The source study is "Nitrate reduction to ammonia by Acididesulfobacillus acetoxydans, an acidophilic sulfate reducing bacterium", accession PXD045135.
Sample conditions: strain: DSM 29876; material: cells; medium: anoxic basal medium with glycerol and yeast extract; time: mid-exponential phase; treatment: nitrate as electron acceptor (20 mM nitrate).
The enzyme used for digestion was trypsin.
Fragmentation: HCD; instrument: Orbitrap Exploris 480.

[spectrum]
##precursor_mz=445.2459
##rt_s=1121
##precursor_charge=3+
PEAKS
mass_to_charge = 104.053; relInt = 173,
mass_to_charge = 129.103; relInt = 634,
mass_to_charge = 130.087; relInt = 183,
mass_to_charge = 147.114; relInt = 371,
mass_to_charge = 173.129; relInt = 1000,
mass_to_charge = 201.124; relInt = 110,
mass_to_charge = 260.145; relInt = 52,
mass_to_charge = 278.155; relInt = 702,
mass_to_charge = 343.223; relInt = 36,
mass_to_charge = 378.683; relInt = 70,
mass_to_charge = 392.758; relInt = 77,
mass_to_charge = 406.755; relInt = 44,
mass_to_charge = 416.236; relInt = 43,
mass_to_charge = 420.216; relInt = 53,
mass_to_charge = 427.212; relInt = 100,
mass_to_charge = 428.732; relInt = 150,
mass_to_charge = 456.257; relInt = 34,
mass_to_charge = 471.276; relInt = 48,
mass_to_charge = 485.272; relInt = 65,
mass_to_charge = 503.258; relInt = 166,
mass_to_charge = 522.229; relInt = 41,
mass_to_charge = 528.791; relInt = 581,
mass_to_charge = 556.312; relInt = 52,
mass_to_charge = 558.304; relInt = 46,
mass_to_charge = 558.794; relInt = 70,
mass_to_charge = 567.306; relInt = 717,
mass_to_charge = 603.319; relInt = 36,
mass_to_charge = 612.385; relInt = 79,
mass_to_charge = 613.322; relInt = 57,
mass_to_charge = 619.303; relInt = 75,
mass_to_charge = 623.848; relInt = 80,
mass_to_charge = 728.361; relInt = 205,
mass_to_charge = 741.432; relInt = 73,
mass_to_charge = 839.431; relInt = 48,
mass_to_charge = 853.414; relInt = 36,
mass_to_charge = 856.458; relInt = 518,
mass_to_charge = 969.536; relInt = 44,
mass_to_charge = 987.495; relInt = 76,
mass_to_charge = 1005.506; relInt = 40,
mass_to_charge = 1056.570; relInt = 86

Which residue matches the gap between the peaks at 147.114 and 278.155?
The spacing of 131.041 matches methionine (M), whose residue mass is 131.040.

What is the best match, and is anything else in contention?
SLKDRLVEDMK [99%]

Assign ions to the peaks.
imm(M) = 104.053, y1-18 = 129.103, y1-17 = 130.087, y1 = 147.114, a2 = 173.129, b2 = 201.124, y2-18 = 260.145, y2 = 278.155, b7(2+) = 406.755, y10(3+) = 416.236, b8(2+) = 471.276, y8(2+) = 503.258, y4 = 522.229, b9(2+) = 528.791, y9-18(2+) = 558.304, y9-17(2+) = 558.794, y9(2+) = 567.306, y10(2+) = 623.848, y8-18 = 987.495, y8 = 1005.506, b9 = 1056.570